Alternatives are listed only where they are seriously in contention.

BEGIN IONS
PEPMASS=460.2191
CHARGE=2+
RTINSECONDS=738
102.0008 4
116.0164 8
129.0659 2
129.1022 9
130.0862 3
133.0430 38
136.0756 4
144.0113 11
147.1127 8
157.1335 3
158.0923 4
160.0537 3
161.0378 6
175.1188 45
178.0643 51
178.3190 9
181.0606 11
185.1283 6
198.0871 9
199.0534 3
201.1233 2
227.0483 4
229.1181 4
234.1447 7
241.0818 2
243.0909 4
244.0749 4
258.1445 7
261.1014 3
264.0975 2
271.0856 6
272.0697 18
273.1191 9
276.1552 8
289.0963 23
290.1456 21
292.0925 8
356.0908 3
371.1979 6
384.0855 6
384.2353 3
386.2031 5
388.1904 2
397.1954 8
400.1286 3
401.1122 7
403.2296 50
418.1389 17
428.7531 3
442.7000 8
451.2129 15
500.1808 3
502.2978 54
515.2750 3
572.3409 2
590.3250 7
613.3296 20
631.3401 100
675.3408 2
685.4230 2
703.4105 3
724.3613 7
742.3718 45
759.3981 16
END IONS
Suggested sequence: C(cam)QEVIDR - 99%
Molecular formula: C36H62N12O14S | Precursor mass error: +0.8 ppm | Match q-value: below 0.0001 | Measured neutral mass: 918.424 Da | Order taken from the database: none
Peak assignments:
631.3401  y5
502.2978  y4
403.2296  y3
175.1188  y1
742.3718  y6-NH3
133.0430  a1
289.0963  b2
290.1456  y2
613.3296  y5-H2O
272.0697  b2-NH3
418.1389  b3
759.3981  y6
451.2129  prec-H2O^2+
273.1191  y2-NH3
401.1122  b3-NH3
371.1979  y6-H2O^2+
271.0856  b2-H2O
386.2031  y3-NH3
229.1181  int(EV)
158.0923  y1-NH3
261.1014  a2
400.1286  b3-H2O
500.1808  b4-NH3
201.1233  int(EV-CO)

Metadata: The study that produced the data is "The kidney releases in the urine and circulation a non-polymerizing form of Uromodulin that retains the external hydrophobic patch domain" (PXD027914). Experimental condition: organism: Homo sapiens; method: Orbitrap Fusion Lumos, trypsin digest, EThcD. Digest: trypsin. Fragment ions were generated by HCD.